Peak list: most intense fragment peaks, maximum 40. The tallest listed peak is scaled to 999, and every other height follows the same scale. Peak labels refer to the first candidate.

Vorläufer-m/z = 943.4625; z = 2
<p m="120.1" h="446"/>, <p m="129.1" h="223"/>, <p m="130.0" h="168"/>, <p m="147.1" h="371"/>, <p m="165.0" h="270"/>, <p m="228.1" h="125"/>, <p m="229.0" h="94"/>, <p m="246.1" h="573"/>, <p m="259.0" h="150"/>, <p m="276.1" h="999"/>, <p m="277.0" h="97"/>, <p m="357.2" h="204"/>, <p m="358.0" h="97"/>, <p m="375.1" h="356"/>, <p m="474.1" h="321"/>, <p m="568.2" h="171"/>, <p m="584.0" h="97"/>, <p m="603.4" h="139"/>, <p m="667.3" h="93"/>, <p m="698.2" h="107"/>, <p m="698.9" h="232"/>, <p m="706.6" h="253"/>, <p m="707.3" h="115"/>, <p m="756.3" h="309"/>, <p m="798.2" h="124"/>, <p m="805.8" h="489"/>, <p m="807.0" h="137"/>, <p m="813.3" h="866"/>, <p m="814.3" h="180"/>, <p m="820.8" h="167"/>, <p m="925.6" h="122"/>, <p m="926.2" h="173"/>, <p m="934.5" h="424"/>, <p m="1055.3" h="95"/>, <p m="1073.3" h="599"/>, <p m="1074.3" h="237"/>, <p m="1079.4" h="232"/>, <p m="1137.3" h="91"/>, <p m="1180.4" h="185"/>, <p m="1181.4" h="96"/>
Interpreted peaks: y1 147.1, y2 246.1, y4 474.1, y5 603.4, y7 813.3, y9 1079.4, y10 1180.4, y12(2+) 698.9, y14(2+) 805.8, b2 276.1, b9 1073.3, b14(2+) 820.8, y1-18 129.1, y2-18 228.1, b2-17 259.0, b8-18 926.2, b9-18 1055.3, y3-18 or b3-18 357.2, y3 or b3 375.1, y13(2+) or b13(2+) 756.3, precursor-18(2+) 934.5, y7 iso1 814.3, b9 iso1 1074.3, y10 iso1 1181.4
Potential peptides: {"FQVDSETHEPLEVEVK": 0.99}
PTMs: none | Calculated monoisotopic mass: 1884.9105 Da | Stretches of unproven order: F1-Q2, V3-D4, S5-E6, H8-E9, P10-L11, V13-E14

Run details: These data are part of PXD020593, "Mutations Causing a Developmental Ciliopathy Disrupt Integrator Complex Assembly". Species listed for the study: Drosophila melanogaster and Homo sapiens. The study identifies INTS13 germline variants in families with an oral-facial-digital ciliopathy and tests how they affect Integrator complex assembly. These runs are affinity pull-downs from nuclear extracts of S2 cells expressing tagged wild-type INTS13, the two patient-derived INTS13 variants, or INTS15, compared with control pull-downs, to identify co-purifying Integrator subunits. The digest was prepared with trypsin. The spectra were recorded on Orbitrap Fusion. The fragment scans are low resolution (about ±0.5 m/z).